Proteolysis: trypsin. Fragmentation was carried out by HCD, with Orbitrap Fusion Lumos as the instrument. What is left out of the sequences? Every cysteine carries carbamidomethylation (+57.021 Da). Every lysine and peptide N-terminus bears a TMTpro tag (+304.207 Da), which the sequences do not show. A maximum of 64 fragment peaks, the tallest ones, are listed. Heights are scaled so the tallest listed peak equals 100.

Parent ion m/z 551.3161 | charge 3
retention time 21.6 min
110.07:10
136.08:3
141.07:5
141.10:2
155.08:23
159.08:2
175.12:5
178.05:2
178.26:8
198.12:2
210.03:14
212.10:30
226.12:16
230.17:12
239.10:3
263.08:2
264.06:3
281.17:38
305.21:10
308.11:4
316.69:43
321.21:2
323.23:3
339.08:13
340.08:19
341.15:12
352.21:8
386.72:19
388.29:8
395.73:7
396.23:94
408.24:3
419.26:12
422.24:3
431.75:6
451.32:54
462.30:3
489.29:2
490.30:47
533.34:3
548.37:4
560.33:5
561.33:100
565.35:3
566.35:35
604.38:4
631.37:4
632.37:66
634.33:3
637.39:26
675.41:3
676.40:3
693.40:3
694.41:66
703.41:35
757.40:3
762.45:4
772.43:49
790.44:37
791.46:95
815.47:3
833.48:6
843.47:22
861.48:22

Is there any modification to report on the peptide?
The answer is no.

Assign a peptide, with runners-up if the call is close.
NAAAASAPGADK, probability 0.99

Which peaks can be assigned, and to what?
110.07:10 [?]
136.08:3 [?]
141.07:5 [int(AS-H2O)]
141.10:2 [?]
155.08:23 [int(PG)]
159.08:2 [int(AS)]
175.12:5 [?]
178.05:2 [?]
178.26:8 [?]
198.12:2 [?]
210.03:14 [?]
212.10:30 [?]
226.12:16 [int(APG)]
230.17:12 [?]
239.10:3 [?]
263.08:2 [?]
264.06:3 [?]
281.17:38 [?]
305.21:10 [intact tag]
308.11:4 [?]
316.69:43 [?]
321.21:2 [?]
323.23:3 [?]
339.08:13 [?]
340.08:19 [?]
341.15:12 [int(PGAD)]
352.21:8 [?]
386.72:19 [?]
388.29:8 [?]
395.73:7 [?]
396.23:94 [y5^2]
408.24:3 [?]
419.26:12 [b1]
422.24:3 [?]
431.75:6 [y6^2]
451.32:54 [y1]
462.30:3 [a2]
489.29:2 [?]
490.30:47 [b2]
533.34:3 [a3]
548.37:4 [?]
560.33:5 [?]
561.33:100 [b3]
565.35:3 [?]
566.35:35 [y2]
604.38:4 [a4]
631.37:4 [?]
632.37:66 [b4]
634.33:3 [?]
637.39:26 [y3]
675.41:3 [a5]
676.40:3 [y4-H2O]
693.40:3 [?]
694.41:66 [y4]
703.41:35 [b5]
757.40:3 [?]
762.45:4 [a6]
772.43:49 [b6-H2O]
790.44:37 [b6]
791.46:95 [y5]
815.47:3 [?]
833.48:6 [a7]
843.47:22 [b7-H2O]
861.48:22 [b7]

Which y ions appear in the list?
y1, y2, y3, y4, y5 and y6.

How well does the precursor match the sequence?
Against the calculated m/z of 551.3135, the error is +4.7 ppm.

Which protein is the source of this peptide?
Large ribosomal subunit protein mL53 (Mrpl53, Q9D1H8), residues 98 to 109.